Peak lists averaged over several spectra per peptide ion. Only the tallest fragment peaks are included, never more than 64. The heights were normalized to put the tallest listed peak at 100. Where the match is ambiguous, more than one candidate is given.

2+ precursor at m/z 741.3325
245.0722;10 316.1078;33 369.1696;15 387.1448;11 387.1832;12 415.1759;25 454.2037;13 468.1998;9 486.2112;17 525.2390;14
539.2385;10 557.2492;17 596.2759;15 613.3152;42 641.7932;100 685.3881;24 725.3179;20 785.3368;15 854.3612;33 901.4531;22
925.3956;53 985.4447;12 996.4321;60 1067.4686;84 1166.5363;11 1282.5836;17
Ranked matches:
  EDAVAAAEEAAFC[Carbamidomethyl]K (99%)
Modified residues: carbamidomethylation on C13; Elemental formula: C62H96N16O24S
Identified fragments: 454.2037 [y3], 525.2390 [y4], 596.2759 [y5], 725.3179 [y6], 854.3612 [y7], 925.3956 [y8], 996.4321 [y9], 1067.4686 [y10], 1166.5363 [y11], 245.0722 [b2], 316.1078 [b3], 415.1759 [b4], 486.2112 [b5], 557.2492 [b6], 468.1998 [b5-H2O], 539.2385 [b6-H2O], 387.1832 [a4]

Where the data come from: Source organism: Zea mays. The technique used to fragment the peptides was CID.